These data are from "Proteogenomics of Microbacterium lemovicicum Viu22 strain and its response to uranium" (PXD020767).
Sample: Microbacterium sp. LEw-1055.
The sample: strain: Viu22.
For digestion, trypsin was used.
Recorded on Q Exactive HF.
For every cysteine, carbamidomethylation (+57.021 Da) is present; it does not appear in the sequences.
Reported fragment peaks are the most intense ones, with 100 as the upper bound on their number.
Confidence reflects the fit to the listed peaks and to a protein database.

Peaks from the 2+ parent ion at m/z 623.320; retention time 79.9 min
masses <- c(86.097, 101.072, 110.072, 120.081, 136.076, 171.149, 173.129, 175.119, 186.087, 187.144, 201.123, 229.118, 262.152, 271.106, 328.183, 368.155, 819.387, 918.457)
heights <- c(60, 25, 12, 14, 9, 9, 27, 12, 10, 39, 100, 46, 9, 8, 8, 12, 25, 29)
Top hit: DLVVDELAESR - 99%
Modified residues: none | Formula: C52H88N14O21 | Calculated monoisotopic mass: 1244.6248 Da | Residues whose order the peaks leave open: D1-L2, D5-E9
Peaks accounted for: 175.119 is y_1+ +R, 262.152 is y_2+ +S, 819.387 is y_7+, 918.457 is y_8+ +V, 229.118 is b_2+ +DL, 328.183 is b_3+ +V, 201.123 is a_2+, 86.097 is Imm-L/I